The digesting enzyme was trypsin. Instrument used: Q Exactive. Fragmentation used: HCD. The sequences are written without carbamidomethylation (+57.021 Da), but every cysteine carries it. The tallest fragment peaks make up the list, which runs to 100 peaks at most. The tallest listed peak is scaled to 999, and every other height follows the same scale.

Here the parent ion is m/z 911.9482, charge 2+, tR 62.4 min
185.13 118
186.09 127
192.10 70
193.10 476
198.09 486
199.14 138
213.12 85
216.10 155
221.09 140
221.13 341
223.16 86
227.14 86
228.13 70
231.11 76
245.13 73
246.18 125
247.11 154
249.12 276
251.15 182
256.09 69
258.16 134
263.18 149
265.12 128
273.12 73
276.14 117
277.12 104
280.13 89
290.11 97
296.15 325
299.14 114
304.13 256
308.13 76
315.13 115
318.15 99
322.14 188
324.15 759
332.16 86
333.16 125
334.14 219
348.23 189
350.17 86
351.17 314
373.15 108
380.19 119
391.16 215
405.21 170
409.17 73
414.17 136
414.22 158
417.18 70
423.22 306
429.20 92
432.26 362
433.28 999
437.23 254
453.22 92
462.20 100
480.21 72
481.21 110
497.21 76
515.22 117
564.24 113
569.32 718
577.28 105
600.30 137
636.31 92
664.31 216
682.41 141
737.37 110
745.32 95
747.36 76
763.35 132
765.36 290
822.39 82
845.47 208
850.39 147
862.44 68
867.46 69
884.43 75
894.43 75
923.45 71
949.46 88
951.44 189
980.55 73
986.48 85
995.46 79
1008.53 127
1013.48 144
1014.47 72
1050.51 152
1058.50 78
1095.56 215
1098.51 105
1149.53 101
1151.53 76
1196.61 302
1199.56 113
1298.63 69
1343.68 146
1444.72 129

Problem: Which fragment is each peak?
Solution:
198.09 → b3-H2O
216.10 → b3
246.18 → y2
290.11 → SGY-H2O internal
304.13 → GYT-H2O internal
308.13 → SGY internal
322.14 → GYT internal
332.16 → TFT-H2O internal
350.17 → TFT internal
409.17 → SGYT internal
414.17 → SYY internal
414.22 → YIH internal
423.22 → HWV internal
432.26 → y3
437.23 → IHW internal
462.20 → b5-H2O
480.21 → b5
515.22 → TSYY internal
569.32 → y4
577.28 → YYIH internal
600.30 → YIHW internal
682.41 → y5
845.47 → y6
1008.53 → y7
1095.56 → y8
1196.61 → y9
1343.68 → y10
1444.72 → y11

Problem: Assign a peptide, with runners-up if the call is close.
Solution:
- ASGYTFTSYYIHWVK (confident)

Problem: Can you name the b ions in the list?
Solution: b3 and b5.

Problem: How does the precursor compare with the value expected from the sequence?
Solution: Calculation gives m/z 911.9436, hence an error of +5.1 ppm.